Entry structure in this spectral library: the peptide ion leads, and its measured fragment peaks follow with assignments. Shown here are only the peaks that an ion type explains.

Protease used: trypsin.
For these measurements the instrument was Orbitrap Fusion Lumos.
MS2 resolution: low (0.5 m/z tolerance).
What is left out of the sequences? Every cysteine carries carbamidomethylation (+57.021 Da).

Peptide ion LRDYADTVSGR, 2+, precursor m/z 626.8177
158.13 48 y_1-NH3
175.14 56 y_1
215.17 35 y_2-NH3
253.23 140 b_2-NH3
270.21 70 b_2
302.17 97 y_3-NH3
319.26 42 y_3
368.26 65 b_3-NH3
385.27 126 b_3
418.32 60 y_4
519.35 807 y_5
530.31 41 b_4-H2O
548.43 34 b_4
570.46 91 y_10^2+
617.73 223 precursor-H2O^2+
634.34 125 y_6
705.38 143 y_7
734.36 999 b_6
817.53 65 b_7-H2O
835.44 150 b_7
868.45 332 y_8
906.51 76 a_8
916.49 42 b_8-H2O
934.51 266 b_8
965.50 104 y_9-H2O
983.49 732 y_9
993.61 48 a_9
1003.57 49 b_9-H2O
1021.56 104 b_9
1050.63 55 a_10
1078.57 185 b_10
1122.59 106 y_10-NH3
Probability: 0.99

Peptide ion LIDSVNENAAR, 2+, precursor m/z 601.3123
175.17 36 y_1
199.20 176 a_2
227.22 58 b_2
342.29 36 b_3
411.25 32 b_4-H2O
500.32 38 a_5
656.27 34 y_6-H2O
674.39 250 y_6
773.38 91 y_7
860.44 241 y_8
957.56 42 y_9-H2O
958.50 83 y_9-NH3
975.48 999 y_9
1088.56 73 y_10
Probability: 0.99

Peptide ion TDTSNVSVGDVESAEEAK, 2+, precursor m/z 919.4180
217.13 59 b_2
387.23 55 b_4-H2O
458.25 48 y_4-H2O
476.33 109 y_4
501.28 62 b_5-H2O
502.17 84 b_5-NH3
519.34 85 b_5
547.26 51 y_5
600.31 94 b_6-H2O
616.40 52 y_6-H2O
618.27 121 b_6
634.36 163 y_6
687.45 56 b_7-H2O
708.37 56 y_14-H2O^2+
745.42 57 y_7-H2O
763.39 129 y_7
786.44 85 b_8-H2O
862.44 140 y_8
977.52 120 y_9
1034.53 660 y_10
1133.59 260 y_11
1202.67 75 y_12-H2O
1220.61 999 y_12
1319.78 204 y_13
1433.70 107 y_14
1520.79 78 y_15
Probability: 0.99